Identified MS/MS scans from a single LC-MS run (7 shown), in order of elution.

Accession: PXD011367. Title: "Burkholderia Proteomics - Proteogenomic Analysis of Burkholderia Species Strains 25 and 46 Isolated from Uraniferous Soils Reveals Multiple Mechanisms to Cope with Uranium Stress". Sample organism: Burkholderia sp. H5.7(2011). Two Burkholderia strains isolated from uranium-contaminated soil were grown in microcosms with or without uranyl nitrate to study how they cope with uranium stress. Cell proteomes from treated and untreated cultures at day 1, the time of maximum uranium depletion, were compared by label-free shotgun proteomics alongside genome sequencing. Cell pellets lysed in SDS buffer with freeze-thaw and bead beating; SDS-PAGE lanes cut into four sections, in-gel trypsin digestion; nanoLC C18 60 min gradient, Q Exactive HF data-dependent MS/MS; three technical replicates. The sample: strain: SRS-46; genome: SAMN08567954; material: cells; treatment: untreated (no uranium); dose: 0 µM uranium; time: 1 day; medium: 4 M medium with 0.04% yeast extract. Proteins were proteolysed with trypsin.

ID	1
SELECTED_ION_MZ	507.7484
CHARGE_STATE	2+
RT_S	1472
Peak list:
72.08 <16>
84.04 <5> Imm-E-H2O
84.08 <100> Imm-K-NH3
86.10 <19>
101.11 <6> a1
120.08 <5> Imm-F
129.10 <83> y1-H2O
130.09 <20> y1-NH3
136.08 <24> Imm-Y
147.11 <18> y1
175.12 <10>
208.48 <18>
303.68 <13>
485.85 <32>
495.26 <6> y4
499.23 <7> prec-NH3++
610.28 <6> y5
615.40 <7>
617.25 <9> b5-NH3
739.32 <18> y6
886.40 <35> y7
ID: KFEDNYAK (prob. 0.99)
Elemental formula: C46H67N11O15
Precursor error: +0.4 ppm

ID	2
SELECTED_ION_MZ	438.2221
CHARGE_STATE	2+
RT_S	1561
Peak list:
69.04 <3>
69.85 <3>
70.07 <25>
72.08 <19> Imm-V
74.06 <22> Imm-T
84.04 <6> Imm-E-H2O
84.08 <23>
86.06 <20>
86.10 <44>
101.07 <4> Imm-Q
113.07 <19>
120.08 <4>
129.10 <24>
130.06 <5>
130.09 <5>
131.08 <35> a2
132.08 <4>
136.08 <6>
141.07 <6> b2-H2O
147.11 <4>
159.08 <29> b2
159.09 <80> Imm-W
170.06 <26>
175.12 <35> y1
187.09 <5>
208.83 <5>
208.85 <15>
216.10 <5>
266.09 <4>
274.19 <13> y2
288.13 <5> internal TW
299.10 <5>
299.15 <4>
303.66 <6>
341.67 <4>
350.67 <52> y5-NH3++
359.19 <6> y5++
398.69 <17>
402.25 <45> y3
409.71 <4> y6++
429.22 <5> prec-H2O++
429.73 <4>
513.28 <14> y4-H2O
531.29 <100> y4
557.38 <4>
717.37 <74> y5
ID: GTWEQVR (prob. 0.99)
Elemental formula: C38H58N12O12
Precursor error: -0.1 ppm

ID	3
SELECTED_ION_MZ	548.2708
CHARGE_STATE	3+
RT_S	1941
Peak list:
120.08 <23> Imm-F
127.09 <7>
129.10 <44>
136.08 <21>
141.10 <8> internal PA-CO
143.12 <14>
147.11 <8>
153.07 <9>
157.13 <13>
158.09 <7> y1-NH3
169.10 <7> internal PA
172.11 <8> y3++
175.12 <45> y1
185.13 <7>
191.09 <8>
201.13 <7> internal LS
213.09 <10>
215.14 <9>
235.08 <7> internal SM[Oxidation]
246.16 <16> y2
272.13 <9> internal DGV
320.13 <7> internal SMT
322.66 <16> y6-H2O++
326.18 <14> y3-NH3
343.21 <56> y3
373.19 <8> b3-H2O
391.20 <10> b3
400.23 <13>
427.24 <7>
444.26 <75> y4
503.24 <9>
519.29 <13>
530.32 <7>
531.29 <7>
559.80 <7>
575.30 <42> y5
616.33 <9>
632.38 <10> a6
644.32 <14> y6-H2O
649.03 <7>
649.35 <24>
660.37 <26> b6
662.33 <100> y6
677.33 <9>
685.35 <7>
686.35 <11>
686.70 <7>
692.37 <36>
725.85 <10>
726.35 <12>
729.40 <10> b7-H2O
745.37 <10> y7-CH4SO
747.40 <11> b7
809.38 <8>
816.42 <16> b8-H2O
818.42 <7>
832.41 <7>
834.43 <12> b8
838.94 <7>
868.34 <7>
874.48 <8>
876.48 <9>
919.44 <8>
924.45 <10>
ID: KFDGVLSSM[Oxidation]SMTPAR (prob. 0.99)
Elemental formula: C69H115N19O23S2
Precursor error: +3.1 ppm

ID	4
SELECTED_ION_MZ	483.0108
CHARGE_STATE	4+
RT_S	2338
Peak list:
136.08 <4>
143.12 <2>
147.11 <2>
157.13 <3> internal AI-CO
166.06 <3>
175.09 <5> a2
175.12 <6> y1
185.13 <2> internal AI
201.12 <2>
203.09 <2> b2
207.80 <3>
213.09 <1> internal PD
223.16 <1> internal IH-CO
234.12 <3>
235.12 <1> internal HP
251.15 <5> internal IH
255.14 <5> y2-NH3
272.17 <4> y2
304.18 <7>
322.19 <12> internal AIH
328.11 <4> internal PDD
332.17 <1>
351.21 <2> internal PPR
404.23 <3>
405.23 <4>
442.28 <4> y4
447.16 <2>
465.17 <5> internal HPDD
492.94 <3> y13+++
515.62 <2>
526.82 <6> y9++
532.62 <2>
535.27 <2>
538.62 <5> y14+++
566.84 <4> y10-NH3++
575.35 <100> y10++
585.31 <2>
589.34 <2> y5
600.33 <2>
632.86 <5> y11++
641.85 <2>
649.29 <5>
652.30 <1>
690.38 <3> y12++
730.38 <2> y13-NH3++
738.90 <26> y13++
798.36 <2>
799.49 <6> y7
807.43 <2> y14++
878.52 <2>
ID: MAIHPDDPPRPIFGLPR (prob. 0.99)
Elemental formula: C88H137N25O22S
Precursor error: +2.6 ppm
Source protein: Mannonate dehydratase (uxuA, A0A8I1DMQ1)

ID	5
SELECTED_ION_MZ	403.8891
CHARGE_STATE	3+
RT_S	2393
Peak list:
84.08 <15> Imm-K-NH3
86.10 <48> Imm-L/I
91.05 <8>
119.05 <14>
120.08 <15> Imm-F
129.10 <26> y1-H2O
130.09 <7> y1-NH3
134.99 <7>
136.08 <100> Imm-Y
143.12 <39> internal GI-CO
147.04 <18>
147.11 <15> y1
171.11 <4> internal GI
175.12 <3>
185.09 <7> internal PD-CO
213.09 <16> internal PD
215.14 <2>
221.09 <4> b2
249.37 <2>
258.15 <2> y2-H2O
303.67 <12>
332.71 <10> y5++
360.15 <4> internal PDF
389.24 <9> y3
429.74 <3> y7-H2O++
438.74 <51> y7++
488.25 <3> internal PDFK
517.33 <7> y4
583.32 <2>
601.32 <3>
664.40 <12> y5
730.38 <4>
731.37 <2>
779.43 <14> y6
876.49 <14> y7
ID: YGIPDFKLEK (prob. 0.99)
Elemental formula: C58H88N12O16
Precursor error: +1.1 ppm

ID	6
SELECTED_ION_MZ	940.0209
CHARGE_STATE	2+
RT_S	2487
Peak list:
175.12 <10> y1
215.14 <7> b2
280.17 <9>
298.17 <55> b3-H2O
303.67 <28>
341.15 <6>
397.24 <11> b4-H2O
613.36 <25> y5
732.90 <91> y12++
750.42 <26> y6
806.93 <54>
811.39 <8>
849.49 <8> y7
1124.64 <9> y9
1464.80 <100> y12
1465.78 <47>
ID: ITTVPENFKVHPLVER (prob. 0.90)
Elemental formula: C86H139N23O24
Precursor error: -4.8 ppm

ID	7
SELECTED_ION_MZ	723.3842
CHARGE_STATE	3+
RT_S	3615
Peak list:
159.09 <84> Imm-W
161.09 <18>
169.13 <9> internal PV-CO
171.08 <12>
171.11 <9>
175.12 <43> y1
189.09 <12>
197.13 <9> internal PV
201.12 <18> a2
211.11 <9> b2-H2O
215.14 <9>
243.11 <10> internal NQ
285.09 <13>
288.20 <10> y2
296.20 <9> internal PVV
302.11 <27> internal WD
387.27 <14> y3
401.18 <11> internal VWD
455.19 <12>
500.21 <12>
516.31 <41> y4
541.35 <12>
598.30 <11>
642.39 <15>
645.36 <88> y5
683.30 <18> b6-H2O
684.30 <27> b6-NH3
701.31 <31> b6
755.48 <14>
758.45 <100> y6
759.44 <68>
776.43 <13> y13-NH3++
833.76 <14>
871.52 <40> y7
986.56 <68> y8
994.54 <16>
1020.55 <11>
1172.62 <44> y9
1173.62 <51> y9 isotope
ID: EVENQTPVVWDILEEVIR (prob. 0.99)
Elemental formula: C97H154N24O32
Precursor error: +6.8 ppm